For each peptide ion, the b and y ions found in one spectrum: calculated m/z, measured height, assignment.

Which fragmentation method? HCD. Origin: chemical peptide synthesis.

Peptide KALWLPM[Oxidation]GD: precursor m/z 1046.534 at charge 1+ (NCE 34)
[
> 200.139  60 = b2
> 313.223  270 = b3
> 338.102  110 = y3
> 435.154  970 = y4
> 499.303  360 = b4
> 548.238  170 = y5
> 612.387  1000 = b5
> 709.440  30 = b6
> 734.318  10 = y6
]

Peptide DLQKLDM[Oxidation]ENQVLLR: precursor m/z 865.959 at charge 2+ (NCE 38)
[
> 175.119  841 = y1
> 229.118  1000 = b2
> 288.203  364 = y2
> 357.177  386 = b3
> 401.287  523 = y3
> 485.272  91 = b4
> 500.355  295 = y4
> 598.356  409 = b5
> 628.414  250 = y5
> 687.874  227 = y11++
> 713.383  136 = b6
> 742.457  659 = y6
> 751.903  23 = y12++
> 871.500  500 = y7
> 1018.535  205 = y8
> 1133.562  432 = y9
> 1246.646  341 = y10
> 1374.741  114 = y11
]

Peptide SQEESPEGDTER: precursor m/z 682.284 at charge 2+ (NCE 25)
[
> 175.119  30 = y1
> 216.098  350 = b2
> 345.140  150 = b3
> 402.180  60 = y7++
> 405.209  60 = y3
> 445.696  20 = y8++
> 474.183  120 = b4
> 520.236  20 = y4
> 561.215  110 = b5
> 574.739  60 = y10++
> 577.258  120 = y5
> 706.300  60 = y6
> 803.353  1000 = y7
> 890.385  550 = y8
> 1019.428  320 = y9
> 1148.470  400 = y10
]

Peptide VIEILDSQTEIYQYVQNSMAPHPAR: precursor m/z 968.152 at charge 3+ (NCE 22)
[
> 175.119  26 = y1
> 213.160  526 = b2
> 342.202  667 = b3
> 343.209  141 = y3
> 455.286  513 = b4
> 554.769  26 = y10++
> 568.370  269 = b5
> 577.320  77 = y5
> 604.304  13 = y11++
> 648.358  51 = y6
> 683.397  115 = b6
> 685.835  26 = y12++
> 749.865  38 = y13++
> 770.429  38 = b7
> 831.396  64 = y14++
> 866.430  26 = y8
> 887.938  51 = y15++
> 952.460  103 = y16++
> 980.473  13 = y9
> 999.536  26 = b9
> 1002.983  244 = y17++
> 1067.013  154 = y18++
> 1108.532  38 = y10
> 1110.529  385 = y19++
> 1168.042  1000 = y20++
> 1207.600  26 = y11
> 1224.584  795 = y21++
> 1241.662  13 = b11
> 1281.126  359 = y22++
> 1329.149  13 = b23++
> 1345.648  526 = y23++
> 1370.663  13 = y12
> 1661.785  13 = y14
]

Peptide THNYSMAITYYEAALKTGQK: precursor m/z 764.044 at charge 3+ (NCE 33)
[
> 147.113  520 = y1
> 239.114  1000 = b2
> 332.193  120 = y3
> 353.157  350 = b3
> 403.169  130 = b7++
> 408.751  110 = y8++
> 433.241  440 = y4
> 473.272  120 = y9++
> 510.234  280 = b9++
> 554.803  150 = y10++
> 561.336  450 = y5
> 603.252  90 = b5
> 636.335  100 = y11++
> 674.420  440 = y6
> 734.293  270 = b6
> 745.457  530 = y7
> 805.330  900 = b7
> 816.494  700 = y8
> 918.414  450 = b8
> 945.536  660 = y9
> 1019.461  280 = b9
> 1108.600  670 = y10
> 1271.663  290 = y11
> 1372.711  330 = y12
]

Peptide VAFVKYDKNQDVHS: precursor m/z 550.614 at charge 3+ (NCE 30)
[
> 106.050  80 = y1
> 171.113  610 = b2
> 243.109  420 = y2
> 293.135  20 = y5++
> 318.181  310 = b3
> 342.177  360 = y3
> 350.156  40 = y6++
> 414.204  60 = y7++
> 417.250  70 = b4
> 457.204  120 = y4
> 471.717  30 = y8++
> 553.249  210 = y9++
> 585.263  80 = y5
> 597.319  30 = b10++
> 617.297  610 = y10++
> 654.833  200 = b11++
> 666.831  420 = y11++
> 699.306  150 = y6
> 704.367  50 = b12++
> 740.365  1000 = y12++
> 772.896  50 = b13++
> 775.884  770 = y13++
> 823.435  30 = b7
> 827.401  60 = y7
> 942.428  80 = y8
> 1105.491  150 = y9
> 1233.586  50 = y10
> 1308.658  30 = b11
]

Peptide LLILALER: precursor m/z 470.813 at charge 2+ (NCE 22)
[
> 175.119  20 = y1
> 227.175  850 = b2
> 304.162  30 = y2
> 340.259  290 = b3
> 357.729  230 = y6++
> 414.271  30 = y7++
> 417.246  140 = y3
> 453.344  70 = b4
> 488.283  490 = y4
> 524.381  40 = b5
> 601.367  690 = y5
> 714.451  1000 = y6
> 827.535  80 = y7
]

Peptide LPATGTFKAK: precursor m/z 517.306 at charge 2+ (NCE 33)
[
> 147.113  160 = y1
> 211.144  180 = b2
> 218.150  140 = y2
> 282.181  60 = b3
> 346.245  80 = y3
> 376.719  30 = y7++
> 383.229  20 = b4
> 412.237  40 = y8++
> 460.764  1000 = y9++
> 493.313  80 = y4
> 594.361  50 = y5
> 651.382  230 = y6
> 752.430  570 = y7
> 823.467  610 = y8
> 920.520  210 = y9
]

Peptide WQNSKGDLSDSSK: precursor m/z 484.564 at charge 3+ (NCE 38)
[
> 147.113  490 = y1
> 234.145  450 = y2
> 315.145  70 = b2
> 321.177  750 = y3
> 436.204  290 = y4
> 468.735  130 = y9++
> 512.251  100 = y10++
> 523.236  610 = y5
> 569.273  90 = y11++
> 633.302  20 = y12++
> 636.320  430 = y6
> 751.347  160 = y7
> 808.368  1000 = y8
> 816.363  20 = b7
> 936.463  120 = y9
> 1023.495  100 = y10
]

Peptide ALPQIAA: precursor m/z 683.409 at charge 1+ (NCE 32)
[
> 185.128  93 = b2
> 274.176  70 = y3
> 282.181  23 = b3
> 402.235  47 = y4
> 410.240  930 = b4
> 499.287  1000 = y5
> 523.324  163 = b5
> 594.361  70 = b6
]

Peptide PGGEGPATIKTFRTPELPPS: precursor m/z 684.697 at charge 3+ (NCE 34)
[
> 106.050  10 = y1
> 155.081  70 = b2
> 203.103  560 = y2
> 212.103  50 = b3
> 300.155  1000 = y3
> 341.146  100 = b4
> 398.167  50 = b5
> 413.239  20 = y4
> 566.257  40 = b7
> 656.854  40 = b13++
> 667.305  50 = b8
> 693.393  30 = y12++
> 707.378  40 = b14++
> 755.904  40 = b15++
> 780.389  30 = b9
> 820.426  380 = b16++
> 876.968  320 = b17++
> 896.484  20 = y8
> 908.484  10 = b10
> 925.494  20 = b18++
> 978.015  20 = y19++
> 1043.552  20 = y9
> 1144.600  50 = y10
> 1272.695  30 = y11
]

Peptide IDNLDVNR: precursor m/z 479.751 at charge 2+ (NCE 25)
[
> 175.119  40 = y1
> 229.118  510 = b2
> 289.162  120 = y2
> 308.674  10 = y5++
> 343.161  370 = b3
> 365.696  60 = y6++
> 388.230  250 = y3
> 423.209  20 = y7++
> 456.245  50 = b4
> 503.257  850 = y4
> 571.272  30 = b5
> 616.341  330 = y5
> 730.384  1000 = y6
> 845.411  940 = y7
]

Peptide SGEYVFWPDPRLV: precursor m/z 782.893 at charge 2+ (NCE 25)
[
> 145.061  20 = b2
> 274.103  170 = b3
> 437.167  270 = b4
> 441.745  20 = y7++
> 484.324  1000 = y4
> 536.235  300 = b5
> 599.351  30 = y5
> 646.345  20 = y10++
> 683.304  260 = b6
> 696.404  840 = y6
> 869.383  270 = b7
> 882.483  520 = y7
> 966.436  20 = b8
> 1029.552  700 = y8
> 1081.463  30 = b9
> 1128.620  150 = y9
> 1291.683  30 = y10
]

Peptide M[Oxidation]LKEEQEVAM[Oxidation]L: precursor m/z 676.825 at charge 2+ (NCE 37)
[
> 132.102  60 = y1
> 261.127  330 = b2
> 279.137  880 = y2
> 324.157  40 = b5++
> 350.174  290 = y3
> 388.186  200 = b6++
> 389.222  70 = b3
> 452.708  590 = b7++
> 502.242  90 = b8++
> 518.264  170 = b4
> 647.307  220 = b5
> 775.365  300 = b6
> 904.408  1000 = b7
> 1003.477  120 = b8
> 1074.514  140 = b9
]